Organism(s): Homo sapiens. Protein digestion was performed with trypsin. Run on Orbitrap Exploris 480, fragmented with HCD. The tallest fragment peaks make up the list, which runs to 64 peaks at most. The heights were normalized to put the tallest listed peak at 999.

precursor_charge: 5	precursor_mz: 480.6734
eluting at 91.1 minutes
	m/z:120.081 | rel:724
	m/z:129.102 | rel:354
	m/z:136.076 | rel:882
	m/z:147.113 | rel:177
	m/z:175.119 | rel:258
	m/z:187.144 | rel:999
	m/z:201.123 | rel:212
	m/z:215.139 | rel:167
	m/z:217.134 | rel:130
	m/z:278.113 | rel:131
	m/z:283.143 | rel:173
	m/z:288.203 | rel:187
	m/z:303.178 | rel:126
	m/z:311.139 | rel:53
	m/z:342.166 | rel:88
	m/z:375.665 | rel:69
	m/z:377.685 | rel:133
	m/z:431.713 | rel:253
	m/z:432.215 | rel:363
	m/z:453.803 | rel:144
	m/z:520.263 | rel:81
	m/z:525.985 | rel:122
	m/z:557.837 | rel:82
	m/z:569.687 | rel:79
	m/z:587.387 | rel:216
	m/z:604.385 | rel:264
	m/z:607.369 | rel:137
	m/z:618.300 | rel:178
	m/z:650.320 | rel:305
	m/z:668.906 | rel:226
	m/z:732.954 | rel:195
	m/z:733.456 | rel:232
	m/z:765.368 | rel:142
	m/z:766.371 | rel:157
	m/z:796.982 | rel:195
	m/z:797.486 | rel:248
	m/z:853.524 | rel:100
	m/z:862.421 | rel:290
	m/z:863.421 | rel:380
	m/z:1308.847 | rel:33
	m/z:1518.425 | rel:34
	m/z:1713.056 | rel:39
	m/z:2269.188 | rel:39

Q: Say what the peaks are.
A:
  175.119 y1
  288.203 y2
  453.803 y7^2
  604.385 y10^2
  668.906 y11^2
  732.954 y12^2
  796.982 y13^2
  853.524 y14^2
  607.369 y15^3
  215.139 b2
  187.144 a2
  136.076 imm Y
  733.456 y12^2 M+1
  797.486 y13^2 M+1

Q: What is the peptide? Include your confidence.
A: TLSDYNIQKESTLHLVLRLR
Conf.: firm

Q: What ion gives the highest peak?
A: m/z: 187.144 | Ion: a2 | Description: the first 2 residues (TL), charge 1+, minus CO